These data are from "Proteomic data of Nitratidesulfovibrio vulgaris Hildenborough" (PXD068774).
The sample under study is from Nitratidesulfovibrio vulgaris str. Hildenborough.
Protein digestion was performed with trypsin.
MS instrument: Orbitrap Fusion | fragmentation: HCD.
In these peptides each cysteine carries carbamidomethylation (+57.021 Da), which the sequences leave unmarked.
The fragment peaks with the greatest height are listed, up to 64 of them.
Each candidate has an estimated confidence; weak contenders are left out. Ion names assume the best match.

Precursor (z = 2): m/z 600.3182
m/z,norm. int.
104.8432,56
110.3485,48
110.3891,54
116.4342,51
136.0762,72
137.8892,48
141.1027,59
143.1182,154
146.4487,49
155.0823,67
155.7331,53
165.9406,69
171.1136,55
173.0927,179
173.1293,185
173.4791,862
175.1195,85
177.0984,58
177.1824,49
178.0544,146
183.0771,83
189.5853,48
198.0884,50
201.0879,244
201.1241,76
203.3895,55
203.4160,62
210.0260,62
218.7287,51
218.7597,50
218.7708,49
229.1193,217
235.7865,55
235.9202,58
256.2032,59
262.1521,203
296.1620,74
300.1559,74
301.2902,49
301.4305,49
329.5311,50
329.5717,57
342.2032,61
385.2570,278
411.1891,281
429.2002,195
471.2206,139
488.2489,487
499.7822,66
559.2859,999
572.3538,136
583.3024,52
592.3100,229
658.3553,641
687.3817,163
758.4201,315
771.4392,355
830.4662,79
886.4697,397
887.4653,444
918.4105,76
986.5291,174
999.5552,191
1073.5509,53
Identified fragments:
mz,ion
559.2859,y5
658.3553,y6
488.2489,y4
887.4653,y8 13C
886.4697,y8
771.4392,y7
411.1891,b4-H2O
201.0879,b2
229.1193,int(LD)
262.1521,y2
429.2002,b4
999.5552,y9
173.0927,a2
143.1182,int(VA-CO)
471.2206,y4-NH3
175.1195,y1
183.0771,b2-H2O
201.1241,int(LD-CO)
296.1620,b3-H2O
300.1559,int(ALD)
342.2032,int(LDL)
171.1136,int(VA)
Rank 1: EALDLVAPESR, 99%
Modified residues: none | Elemental formula: C51H86N14O19 | Monoisotopic mass: 1198.6194 Da | Intensity explained: 56% | Backbone bonds with an ion: 8 of 10 | Organism: Nitratidesulfovibrio vulgaris